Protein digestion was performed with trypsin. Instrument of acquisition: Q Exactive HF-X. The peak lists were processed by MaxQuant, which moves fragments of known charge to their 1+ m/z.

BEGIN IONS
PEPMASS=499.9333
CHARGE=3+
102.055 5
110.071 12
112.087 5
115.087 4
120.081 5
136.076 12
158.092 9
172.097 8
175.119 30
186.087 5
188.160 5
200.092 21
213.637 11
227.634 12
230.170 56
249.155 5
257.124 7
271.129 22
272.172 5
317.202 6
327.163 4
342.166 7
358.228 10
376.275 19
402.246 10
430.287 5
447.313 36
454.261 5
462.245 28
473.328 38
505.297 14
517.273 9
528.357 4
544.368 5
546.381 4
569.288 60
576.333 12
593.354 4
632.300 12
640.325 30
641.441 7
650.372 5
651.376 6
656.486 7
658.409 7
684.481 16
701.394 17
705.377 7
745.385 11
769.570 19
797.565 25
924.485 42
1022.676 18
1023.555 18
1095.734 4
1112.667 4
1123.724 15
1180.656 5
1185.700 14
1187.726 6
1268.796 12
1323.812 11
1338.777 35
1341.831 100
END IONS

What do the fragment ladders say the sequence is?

Precursor (3+) at m/z 499.9333: neutral mass 1496.778 Da.

The y series goes from the C-terminus, and its starting value is water plus a proton (19.018):
y1 175.119: +156.101 = R
y3 402.246: +227.127 = a gap that could be A + R, or L/I + N, or Q + V
y4 517.273: +115.027 = D
y5 632.300: +115.027 = D
y6 745.385: +113.085 = L/I
Remaining mass between the last y ion and MH+: 752.40 = a gap that this step does not resolve

b ions read from the N-terminal end; the starting point is a proton (1.007):
b1 317.202: +316.195 = S with the terminal +229.16
b2 454.261: +137.059 = H
b3 569.288: +115.027 = D
b4 640.325: +71.037 = A

Between the cleavages of b 640.325 and y 745.385, by the precursor mass: 113.08 = L/I

Together the steps give (+229.16)-SHDALLDD[227.127]R, with each open stretch written as its mass. Leu and Ile weigh the same, so both are written L.

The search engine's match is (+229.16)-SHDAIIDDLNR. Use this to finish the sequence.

- LN: calculated 227.127, observed 227.127
Total: 1496.779 Da calculated, 1496.778 Da from the precursor.

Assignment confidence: secure, 99%
Marked peaks: imm. H (110.071), imm. R-NH3 (112.087), y1-NH3 (158.092), y1 (175.119), b2++ (227.634), tag ion (230.170), b1 (317.202), y3 (402.246), b2 (454.261), y4 (517.273), b3 (569.288), y5 (632.300), b4 (640.325), y6 (745.385)